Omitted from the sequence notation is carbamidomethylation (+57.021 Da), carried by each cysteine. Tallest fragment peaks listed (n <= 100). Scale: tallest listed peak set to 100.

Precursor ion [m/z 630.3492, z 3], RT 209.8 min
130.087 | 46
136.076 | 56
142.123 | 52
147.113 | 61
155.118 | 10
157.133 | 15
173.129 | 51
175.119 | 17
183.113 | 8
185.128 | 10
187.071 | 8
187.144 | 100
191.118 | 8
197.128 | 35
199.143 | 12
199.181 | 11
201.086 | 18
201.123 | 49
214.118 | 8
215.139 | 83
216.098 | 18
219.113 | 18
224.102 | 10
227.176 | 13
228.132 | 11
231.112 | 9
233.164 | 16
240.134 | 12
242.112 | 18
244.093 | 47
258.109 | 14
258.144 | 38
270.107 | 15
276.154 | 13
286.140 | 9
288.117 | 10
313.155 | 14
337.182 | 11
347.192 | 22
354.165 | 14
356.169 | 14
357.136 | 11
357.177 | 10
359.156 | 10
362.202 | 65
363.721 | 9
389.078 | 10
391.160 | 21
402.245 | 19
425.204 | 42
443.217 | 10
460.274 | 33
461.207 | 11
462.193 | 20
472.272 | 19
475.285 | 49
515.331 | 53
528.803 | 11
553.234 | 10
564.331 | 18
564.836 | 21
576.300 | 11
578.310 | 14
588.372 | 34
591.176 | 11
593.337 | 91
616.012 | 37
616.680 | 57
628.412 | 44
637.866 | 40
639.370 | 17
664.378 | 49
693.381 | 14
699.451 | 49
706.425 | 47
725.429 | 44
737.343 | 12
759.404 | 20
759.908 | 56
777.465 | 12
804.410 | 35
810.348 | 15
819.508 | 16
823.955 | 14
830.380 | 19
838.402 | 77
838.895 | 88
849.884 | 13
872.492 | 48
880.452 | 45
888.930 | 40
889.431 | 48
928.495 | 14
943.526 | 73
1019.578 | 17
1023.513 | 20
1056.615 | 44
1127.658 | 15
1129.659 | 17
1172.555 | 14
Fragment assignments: 943.526: y8, 362.202: y3, 147.113: y1, 475.285: y4, 872.492: y7, 130.087: y1-NH3, 725.429: y6, 1056.615: y9, 637.866: y11++, 258.144: y2-NH3, 588.372: y5, 564.836: y10++ M+1, 391.160: int DQF, 759.404: y13++, 472.272: y8++, 564.331: y10++, 1127.658: y10, 928.495: b8-H2O, 356.169: int AFH, 693.381: y12-NH3++
Sequences that fit:
- [Carbamyl]-LSKDQFALAFHLISQK: more likely than not, 80%
- LSK[Carbamyl]DQFALAFHLISQK: less likely, 15%
Same sequence; the site is what is uncertain.
Neutral mass: 1888.026 Da

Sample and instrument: In terms of species, the sample is from Homo sapiens. The proteins had been digested by trypsin. Fragmentation mode: HCD.